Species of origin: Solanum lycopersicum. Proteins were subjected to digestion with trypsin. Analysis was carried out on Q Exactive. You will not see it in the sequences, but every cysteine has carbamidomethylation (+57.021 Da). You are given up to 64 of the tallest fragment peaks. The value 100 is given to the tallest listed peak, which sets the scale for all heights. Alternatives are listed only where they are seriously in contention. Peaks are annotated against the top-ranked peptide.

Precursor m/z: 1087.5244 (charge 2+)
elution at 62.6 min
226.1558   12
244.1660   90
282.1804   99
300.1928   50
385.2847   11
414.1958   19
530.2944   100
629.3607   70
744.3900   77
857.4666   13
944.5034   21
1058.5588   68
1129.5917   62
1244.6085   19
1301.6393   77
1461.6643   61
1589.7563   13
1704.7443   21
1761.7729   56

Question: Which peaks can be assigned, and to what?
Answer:
mz,ion
244.1660,y2 +PK
530.2944,y5 +GTQ
629.3607,y6 +V
744.3900,y7 +D
857.4666,y8 +I
944.5034,y9 +S
1058.5588,y10 +N
1129.5917,y11 +A
1244.6085,y12 +D
1301.6393,y13 +G
1461.6643,y14 +C
1704.7443,y16 +DQ
1761.7729,y17 +G
300.1928,b3 +VSL
226.1558,y2-H2O
282.1804,b3-H2O
414.1958,int LGDQ

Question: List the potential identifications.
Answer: VSLLGDQCGDANSIDVGTQPK
Confidence in the match: 99%